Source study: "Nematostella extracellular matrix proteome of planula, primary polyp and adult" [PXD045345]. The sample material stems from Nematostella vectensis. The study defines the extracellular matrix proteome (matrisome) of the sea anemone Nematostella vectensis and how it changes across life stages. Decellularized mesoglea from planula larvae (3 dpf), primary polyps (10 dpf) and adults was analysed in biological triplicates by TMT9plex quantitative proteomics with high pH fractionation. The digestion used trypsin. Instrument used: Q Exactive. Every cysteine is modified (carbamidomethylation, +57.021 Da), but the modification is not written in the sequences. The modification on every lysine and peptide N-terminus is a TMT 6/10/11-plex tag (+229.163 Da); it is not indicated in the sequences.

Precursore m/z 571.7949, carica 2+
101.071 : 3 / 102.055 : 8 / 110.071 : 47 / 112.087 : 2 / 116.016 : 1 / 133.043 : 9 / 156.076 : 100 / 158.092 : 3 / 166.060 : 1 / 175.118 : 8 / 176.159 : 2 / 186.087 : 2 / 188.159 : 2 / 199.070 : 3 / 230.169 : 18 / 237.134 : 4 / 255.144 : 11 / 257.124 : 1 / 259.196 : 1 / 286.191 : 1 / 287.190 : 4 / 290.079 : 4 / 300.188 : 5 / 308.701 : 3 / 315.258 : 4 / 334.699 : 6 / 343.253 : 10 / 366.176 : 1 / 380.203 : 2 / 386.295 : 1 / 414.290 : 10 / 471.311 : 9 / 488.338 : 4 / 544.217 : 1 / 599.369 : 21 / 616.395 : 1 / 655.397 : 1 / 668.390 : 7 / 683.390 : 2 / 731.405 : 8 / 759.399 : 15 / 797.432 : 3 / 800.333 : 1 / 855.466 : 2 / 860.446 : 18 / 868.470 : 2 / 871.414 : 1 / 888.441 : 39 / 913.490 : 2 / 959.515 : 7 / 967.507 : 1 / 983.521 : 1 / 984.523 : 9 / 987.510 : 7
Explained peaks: y1 at 156.08 | y2 at 255.14 | y4 at 544.22 | y7 at 800.33 | b1 at 343.25 | b2 at 414.29 | b3 at 471.31 | b4 at 599.37 | b5 at 759.40 | b6 at 888.44 | b7 at 987.51 | y2-18 at 237.13 | y3-18 at 366.18 | b6-17 at 871.41 | a1 at 315.26 | a2 at 386.30 | a5 at 731.41 | a6 at 860.45 | a7 at 959.52 | int. GQ-28 at 158.09 | int. GQ at 186.09 | int. AGQ at 257.12 | int. CE at 290.08 | immonium Q at 101.07 | immonium E at 102.06 | immonium H at 110.07 | immonium C(cam) at 133.04 | intact tag at 230.17
ID: LAGQCEVH [0.99]
Modified residues: only the fixed ones
Formula: C45[13C]4H80N13[15N]O15S
Cleavages seen: 7 of 7
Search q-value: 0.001
From protein: Uncharacterized protein (NEMVEDRAFT_v1g241995, A7S0I9)
Protein positions: 292-299
Organism: Nematostella vectensis
Precursor neutral mass: 1141.575 Da
Specificity: one end was not made by the enzyme
Residues whose order the peaks leave open: none